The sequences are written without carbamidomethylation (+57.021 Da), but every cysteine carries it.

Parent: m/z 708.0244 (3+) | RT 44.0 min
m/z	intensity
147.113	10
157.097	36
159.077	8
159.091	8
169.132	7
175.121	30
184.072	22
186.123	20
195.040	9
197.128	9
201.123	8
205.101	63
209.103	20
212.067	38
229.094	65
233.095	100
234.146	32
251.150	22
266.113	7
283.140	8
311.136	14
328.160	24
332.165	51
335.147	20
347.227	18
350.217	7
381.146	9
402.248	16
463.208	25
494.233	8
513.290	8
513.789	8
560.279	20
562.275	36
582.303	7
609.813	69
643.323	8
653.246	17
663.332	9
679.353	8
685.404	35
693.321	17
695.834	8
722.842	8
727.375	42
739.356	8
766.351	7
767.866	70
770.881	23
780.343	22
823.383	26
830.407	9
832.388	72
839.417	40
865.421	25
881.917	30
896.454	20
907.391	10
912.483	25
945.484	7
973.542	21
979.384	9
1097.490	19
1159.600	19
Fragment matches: y1 +K 147.113, y2 +S 234.146, y3 +L 347.227, y7 727.375, y9 +GK 912.483, y10(2+) +L 513.290, y15(2+) 770.881, y16(2+) +H 839.417, y18(2+) +VI 945.484, b2 +TM 233.095, b3 +V 332.165, b5 +IH 582.303, b10 1097.490, y16-H2O(2+) 830.407, a2 205.101, int VIH 350.217, y10(2+)+i 513.789
Best candidate: TMVIHADVDDLGKGGHELSK (prob. 0.99)
Modifications: none
Precursor error: -0.5 ppm
Cleavages seen: 10 of 19
Taxon: Dreissena polymorpha
Measured neutral mass: 2121.051 Da

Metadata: The sample was sourced from Dreissena polymorpha. Digested with trypsin. MS/MS acquired on Q Exactive HF.